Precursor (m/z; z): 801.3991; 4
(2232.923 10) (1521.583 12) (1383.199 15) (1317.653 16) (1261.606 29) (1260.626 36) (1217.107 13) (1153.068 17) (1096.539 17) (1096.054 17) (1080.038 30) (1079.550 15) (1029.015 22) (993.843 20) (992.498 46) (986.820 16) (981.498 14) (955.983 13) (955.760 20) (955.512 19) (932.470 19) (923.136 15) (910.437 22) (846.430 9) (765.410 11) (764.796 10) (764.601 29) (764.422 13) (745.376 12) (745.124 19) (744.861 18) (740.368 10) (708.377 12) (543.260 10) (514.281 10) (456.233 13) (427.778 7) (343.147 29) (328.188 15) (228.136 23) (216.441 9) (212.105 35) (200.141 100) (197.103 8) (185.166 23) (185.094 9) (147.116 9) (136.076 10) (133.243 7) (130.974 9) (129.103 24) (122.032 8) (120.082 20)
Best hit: NIPNMLSQFTSTFAREDINISDMTNKSK, probability 90%
Chemical formula: C136H220N38O47S2 | Calculated monoisotopic mass: 3201.5434 Da | Precursor mass error: +7.4 ppm | Explained intensity: 44% | Bonds covered: 9 of 27 | Protein match: D-3-phosphoglycerate dehydrogenase (DEACI_0272, A0A8S0XAA9) | Organism: Acididesulfobacillus acetoxydans | Order taken from the database: N1-I2, P3-L6, S11-I20, S21-D22, M23-S27
Assigned peaks:
(2232.923 10) [?] (1521.583 12) [?] (1383.199 15) [?] (1317.653 16) [b(12)-NH3] (1261.606 29) [?] (1260.626 36) [y(22)++] (1217.107 13) [y(21)++] (1153.068 17) [y(20)++] (1096.539 17) [?] (1096.054 17) [?] (1080.038 30) [?] (1079.550 15) [y(19)++] (1029.015 22) [y(18)++] (993.843 20) [?] (992.498 46) [y(26)+++] (986.820 16) [?] (981.498 14) [?] (955.983 13) [?] (955.760 20) [?] (955.512 19) [?] (932.470 19) [?] (923.136 15) [?] (910.437 22) [y(8)] (846.430 9) [b(15)-NH3++] (765.410 11) [?] (764.796 10) [?] (764.601 29) [?] (764.422 13) [?] (745.376 12) [?] (745.124 19) [?] (744.861 18) [?] (740.368 10) [?] (708.377 12) [y(6)] (543.260 10) [?] (514.281 10) [?] (456.233 13) [internal IPNM] (427.778 7) [?] (343.147 29) [internal PNM] (328.188 15) [?] (228.136 23) [b(2)] (216.441 9) [?] (212.105 35) [?] (200.141 100) [a(2)] (197.103 8) [?] (185.166 23) [?] (185.094 9) [?] (147.116 9) [y(1)] (136.076 10) [?] (133.243 7) [?] (130.974 9) [?] (129.103 24) [y(1)-H2O] (122.032 8) [?] (120.082 20) [imm. F]

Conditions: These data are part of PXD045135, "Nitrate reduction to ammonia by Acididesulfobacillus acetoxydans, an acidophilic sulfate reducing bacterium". The analysed material came from Acididesulfobacillus acetoxydans. Recorded for this sample: strain: DSM 29876; material: cells; medium: anoxic basal medium with glycerol and yeast extract; time: mid-exponential phase; treatment: sulfate as electron acceptor (20 mM sulfate). The proteins had been digested by trypsin. MS2 spectra: HCD, acquired on Orbitrap Exploris 480.